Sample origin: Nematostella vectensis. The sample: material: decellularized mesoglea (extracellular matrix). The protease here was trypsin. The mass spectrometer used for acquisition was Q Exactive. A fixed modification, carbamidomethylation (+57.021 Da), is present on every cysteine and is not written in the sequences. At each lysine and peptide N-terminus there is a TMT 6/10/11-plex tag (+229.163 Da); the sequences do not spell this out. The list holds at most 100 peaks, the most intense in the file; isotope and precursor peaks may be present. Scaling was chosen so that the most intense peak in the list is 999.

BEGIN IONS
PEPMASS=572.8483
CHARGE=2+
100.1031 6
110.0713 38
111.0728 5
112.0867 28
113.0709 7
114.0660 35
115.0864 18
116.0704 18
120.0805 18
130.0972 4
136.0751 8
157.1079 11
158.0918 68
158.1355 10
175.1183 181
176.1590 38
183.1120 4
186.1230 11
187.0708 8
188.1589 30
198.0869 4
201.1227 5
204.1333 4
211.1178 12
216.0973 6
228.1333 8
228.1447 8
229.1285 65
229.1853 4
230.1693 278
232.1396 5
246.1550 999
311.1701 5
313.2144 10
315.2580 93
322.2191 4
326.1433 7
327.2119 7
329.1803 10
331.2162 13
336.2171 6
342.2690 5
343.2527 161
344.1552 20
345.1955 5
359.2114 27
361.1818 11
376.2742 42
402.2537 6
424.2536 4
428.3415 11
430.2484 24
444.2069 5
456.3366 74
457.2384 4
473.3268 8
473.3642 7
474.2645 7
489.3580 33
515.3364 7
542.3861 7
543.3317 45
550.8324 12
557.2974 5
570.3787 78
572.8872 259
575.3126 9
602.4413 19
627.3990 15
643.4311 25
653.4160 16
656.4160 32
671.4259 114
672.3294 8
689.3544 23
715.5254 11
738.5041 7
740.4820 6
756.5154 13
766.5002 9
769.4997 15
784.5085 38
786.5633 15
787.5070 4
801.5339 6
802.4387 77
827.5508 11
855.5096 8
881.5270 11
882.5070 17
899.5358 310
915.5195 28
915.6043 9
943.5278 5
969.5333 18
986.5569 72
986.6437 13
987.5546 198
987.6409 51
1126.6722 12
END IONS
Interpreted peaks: {"175.1183": "y1", "246.1550": "y2", "361.1818": "y3", "474.2645": "y4", "575.3126": "y5", "689.3544": "y6", "802.4387": "y7", "343.2527": "b1", "456.3366": "b2", "570.3787": "b3", "671.4259": "b4", "784.5085": "b5", "899.5358": "b6", "157.1079": "y1-H2O", "158.0918": "y1-NH3", "228.1447": "y2-H2O", "229.1285": "y2-NH3", "344.1552": "y3-NH3", "457.2384": "y4-NH3", "557.2974": "y5-H2O", "672.3294": "y6-NH3", "653.4160": "b4-H2O", "766.5002": "b5-H2O", "881.5270": "b6-H2O", "882.5070": "b6-NH3", "315.2580": "a1", "428.3415": "a2", "542.3861": "a3", "643.4311": "a4", "756.5154": "a5", "187.0708": "internal DA", "198.0869": "internal NT-H2O", "216.0973": "internal NT", "228.1333": "internal LN", "311.1701": "internal LNT-H2O", "329.1803": "internal LNT", "444.2069": "internal NTLD", "112.0867": "immonium R-NH3", "230.1693": "intact tag"}
Candidates:
  ILNTLDAR - 99%
Modifications: only the fixed ones | Precursor error: +0.5 ppm | Explained intensity: 67% | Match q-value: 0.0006 | Source protein: Uncharacterized protein (NEMVEDRAFT_v1g223229, A7T734) | Stretches of unproven order: none